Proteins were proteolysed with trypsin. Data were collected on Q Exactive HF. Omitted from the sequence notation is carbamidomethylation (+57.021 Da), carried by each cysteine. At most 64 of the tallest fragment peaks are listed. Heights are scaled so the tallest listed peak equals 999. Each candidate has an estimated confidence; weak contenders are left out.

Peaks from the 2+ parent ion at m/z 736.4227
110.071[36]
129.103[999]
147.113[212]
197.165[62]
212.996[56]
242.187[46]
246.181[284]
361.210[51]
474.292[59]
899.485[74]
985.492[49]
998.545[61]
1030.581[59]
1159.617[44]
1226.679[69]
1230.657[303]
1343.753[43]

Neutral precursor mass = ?
It comes to 1470.831 Da, via (m/z − 1.00728) × 2.

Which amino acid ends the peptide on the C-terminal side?
K = lysine.

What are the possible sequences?
  KIAEGTDALVLDVK (near certain)

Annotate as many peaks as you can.
y1 at 147.113; y2 at 246.181; y3 at 361.210; y4 at 474.292; y10 at 1030.581; y11 at 1159.617; y12 at 1230.657; y13 at 1343.753; b2 at 242.187; b9 at 899.485; b10 at 998.545; b12 at 1226.679; y1-H2O at 129.103